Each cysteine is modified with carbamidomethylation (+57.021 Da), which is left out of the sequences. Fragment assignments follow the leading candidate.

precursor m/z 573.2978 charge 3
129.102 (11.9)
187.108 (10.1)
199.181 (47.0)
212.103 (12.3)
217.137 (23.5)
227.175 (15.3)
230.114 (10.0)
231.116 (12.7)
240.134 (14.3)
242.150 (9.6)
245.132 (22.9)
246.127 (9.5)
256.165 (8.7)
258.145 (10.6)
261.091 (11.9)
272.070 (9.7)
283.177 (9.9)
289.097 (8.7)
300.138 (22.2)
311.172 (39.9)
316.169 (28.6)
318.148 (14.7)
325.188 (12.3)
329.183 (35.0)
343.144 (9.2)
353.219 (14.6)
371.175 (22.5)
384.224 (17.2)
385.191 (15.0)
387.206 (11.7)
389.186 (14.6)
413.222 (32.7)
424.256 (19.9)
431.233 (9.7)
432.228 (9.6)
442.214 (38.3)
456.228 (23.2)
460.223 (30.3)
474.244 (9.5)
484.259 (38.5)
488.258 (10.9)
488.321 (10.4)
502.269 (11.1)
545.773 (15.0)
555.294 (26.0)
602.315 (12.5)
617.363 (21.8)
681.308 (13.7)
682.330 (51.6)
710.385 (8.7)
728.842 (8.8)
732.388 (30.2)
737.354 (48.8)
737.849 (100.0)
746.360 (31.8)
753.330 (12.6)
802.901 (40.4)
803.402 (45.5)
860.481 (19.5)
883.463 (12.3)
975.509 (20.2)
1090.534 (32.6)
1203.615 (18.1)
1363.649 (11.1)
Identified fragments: 488.32 [y4] | 617.36 [y5] | 732.39 [y6] | 860.48 [y7] | 975.51 [y8] | 488.26 [y8 2+] | 1090.53 [y9] | 545.77 [y9 2+] | 1203.62 [y10] | 602.32 [y10 2+] | 1363.65 [y11] | 682.33 [y11 2+] | 746.36 [y12 2+] | 802.90 [y13 2+] | 227.18 [b2] | 737.35 [y12-H2O 2+] | 737.85 [y12-NH3 2+] | 199.18 [a2] | 242.15 [internal LQ] | 289.10 [internal QC] | 803.40 [y13 2+ isotope]
Putative peptide: ILQCLDDKDESIRL
Estimated probability: 0.99
Alternatives: n/a
Elemental formula: C72H124N20O26S; Error: -0.0 ppm; Intensity explained: 45%; Backbone bonds with an ion: 10 of 13; Protein match: AP-3 complex subunit delta-1 (AP3D1, O14617); Neutral mass: 1716.872 Da; Order taken from the database: S11-L14

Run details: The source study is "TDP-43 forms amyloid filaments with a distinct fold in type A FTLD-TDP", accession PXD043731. Material from Homo sapiens was analysed. Proteolytic enzyme: chymotrypsin. Acquisition details: instrument Orbitrap Eclipse, fragmentation HCD.